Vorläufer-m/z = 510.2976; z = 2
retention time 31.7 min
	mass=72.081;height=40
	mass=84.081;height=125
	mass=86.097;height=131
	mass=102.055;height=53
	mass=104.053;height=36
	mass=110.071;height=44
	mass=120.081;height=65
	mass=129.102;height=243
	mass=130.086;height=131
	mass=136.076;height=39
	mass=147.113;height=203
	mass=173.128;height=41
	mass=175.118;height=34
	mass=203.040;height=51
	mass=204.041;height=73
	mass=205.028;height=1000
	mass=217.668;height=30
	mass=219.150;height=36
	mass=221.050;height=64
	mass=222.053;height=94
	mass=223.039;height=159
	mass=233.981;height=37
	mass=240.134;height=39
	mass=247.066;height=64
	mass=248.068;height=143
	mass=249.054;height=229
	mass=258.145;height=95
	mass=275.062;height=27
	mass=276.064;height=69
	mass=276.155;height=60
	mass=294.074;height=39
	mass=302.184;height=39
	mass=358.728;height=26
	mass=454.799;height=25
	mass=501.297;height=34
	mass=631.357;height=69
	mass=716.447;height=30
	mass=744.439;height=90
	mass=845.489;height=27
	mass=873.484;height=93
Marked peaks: 72.081 -> imm. V; 84.081 -> imm. K-NH3; 86.097 -> imm. L/I; 102.055 -> imm. E; 120.081 -> imm. F; 129.102 -> y1-H2O; 130.086 -> y1-NH3; 147.113 -> y1; 219.150 -> a2; 258.145 -> y2-H2O; 276.155 -> y2; 501.297 -> parent-H2O(2+); 631.357 -> b5; 716.447 -> a6; 744.439 -> b6; 845.489 -> a7; 873.484 -> b7
Suggested sequence: FVREVLEK (90%)
Modified residues: none
Chemical formula: C47H78N12O13
Theoretical neutral mass: 1018.5811 Da
Share of listed intensity explained: 39%
Bond coverage: 3 of 7
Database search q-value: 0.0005
Stretches of unproven order: F1-V5

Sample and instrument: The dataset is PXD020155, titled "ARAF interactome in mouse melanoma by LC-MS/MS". Origin (species): Mus musculus. Sample conditions: strain: NRAS-mutated mouse melanoma cells; material: cultured melanoma cells; medium: HAM F-12 with 10% fetal bovine serum; extract: anti-ARAF immunoprecipitation, on-bead tryptic digest. Proteolysis: trypsin. MS instrument: Q Exactive HF-X | fragmentation: HCD.